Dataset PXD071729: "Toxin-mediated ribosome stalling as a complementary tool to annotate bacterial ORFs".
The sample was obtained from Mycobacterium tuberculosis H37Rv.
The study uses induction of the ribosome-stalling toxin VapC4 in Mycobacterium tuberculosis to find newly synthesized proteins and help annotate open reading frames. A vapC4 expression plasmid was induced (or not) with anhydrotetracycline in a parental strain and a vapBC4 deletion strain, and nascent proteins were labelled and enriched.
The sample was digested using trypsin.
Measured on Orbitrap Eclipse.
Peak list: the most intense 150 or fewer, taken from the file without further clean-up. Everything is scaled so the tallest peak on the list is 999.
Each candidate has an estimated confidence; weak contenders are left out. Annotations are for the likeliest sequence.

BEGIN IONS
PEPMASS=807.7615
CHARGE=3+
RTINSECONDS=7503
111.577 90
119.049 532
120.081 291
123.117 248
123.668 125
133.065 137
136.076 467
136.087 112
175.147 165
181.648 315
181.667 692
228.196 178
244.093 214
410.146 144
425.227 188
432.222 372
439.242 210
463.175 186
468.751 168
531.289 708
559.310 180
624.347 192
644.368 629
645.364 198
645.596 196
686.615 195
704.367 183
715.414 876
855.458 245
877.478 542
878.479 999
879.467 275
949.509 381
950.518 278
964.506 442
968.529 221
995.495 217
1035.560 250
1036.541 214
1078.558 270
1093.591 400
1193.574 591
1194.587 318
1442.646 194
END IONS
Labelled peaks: {"432.222": "y3", "531.289": "y4", "644.368": "y5", "715.414": "y6", "878.479": "y7", "949.509": "y8", "1078.558": "y9", "1193.574": "y10", "855.458": "b9", "968.529": "b10", "624.347": "b6-H2O", "244.093": "internal-DQ", "120.081": "Imm-F", "136.076": "Imm-Y", "950.518": "y8 13C", "1194.587": "y10 13C"}
Best match: TIDQALGGVLFIDEAYALVQER, probability 90%
Mass error: +1.6 ppm
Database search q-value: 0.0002
Residues the ladder does not order: T1-V9, F11-I12, Q20-R22